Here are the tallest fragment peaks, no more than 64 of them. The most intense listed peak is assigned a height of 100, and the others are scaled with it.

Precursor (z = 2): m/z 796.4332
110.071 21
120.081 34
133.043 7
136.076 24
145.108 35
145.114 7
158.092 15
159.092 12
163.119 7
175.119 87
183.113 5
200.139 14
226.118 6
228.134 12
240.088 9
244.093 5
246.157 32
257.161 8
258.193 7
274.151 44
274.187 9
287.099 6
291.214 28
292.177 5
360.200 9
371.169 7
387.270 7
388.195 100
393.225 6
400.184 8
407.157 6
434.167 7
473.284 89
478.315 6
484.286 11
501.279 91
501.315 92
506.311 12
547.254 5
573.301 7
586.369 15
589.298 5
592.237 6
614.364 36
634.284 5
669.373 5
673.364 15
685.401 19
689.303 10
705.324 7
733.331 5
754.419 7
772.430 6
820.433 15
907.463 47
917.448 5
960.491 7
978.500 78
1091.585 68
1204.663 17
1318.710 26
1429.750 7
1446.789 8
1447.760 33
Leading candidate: (+144.10)-ENLLASFGDNIVR (0.99)
Modified residues: an iTRAQ 4-plex tag on the N-terminus
Monoisotopic mass: 1590.8488 Da
Protein: JmjC domain-containing protein 8 (Jmjd8, Q3TA59)
Protein positions: 89-101
Observed mass: 1590.852 Da
Order not fixed by the main ion series: G8-D9
Marked peaks: 175.119 y1, 274.187 y2, 387.270 y3, 501.315 y4, 673.364 y6, 820.433 y7, 907.463 y8, 978.500 y9, 1091.585 y10, 1204.663 y11, 1318.710 y12, 274.151 b1, 388.195 b2, 501.279 b3, 614.364 b4, 685.401 b5, 772.430 b6, 158.092 y1-NH3, 257.161 y2-NH3, 484.286 y4-NH3, 960.491 y9-H2O, 371.169 b2-NH3, 754.419 b6-H2O, 246.157 a1, 360.200 a2, 473.284 a3, 586.369 a4, 200.139 internal NL-CO, 228.134 internal NL, 287.099 internal GDN, 400.184 internal GDNI, 407.157 internal SFGD, 434.167 internal FGDN, 120.081 imm. F, 145.108 whole tag

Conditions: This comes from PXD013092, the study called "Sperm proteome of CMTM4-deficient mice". The origin of the sample is Mus musculus. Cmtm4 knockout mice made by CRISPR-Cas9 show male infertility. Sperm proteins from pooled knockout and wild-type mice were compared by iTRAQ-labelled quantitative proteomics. Sample conditions: material: sperm; itraq mix: Cmtm4 knockout and wild type. Digestion was done with trypsin. Which instrument? Q Exactive.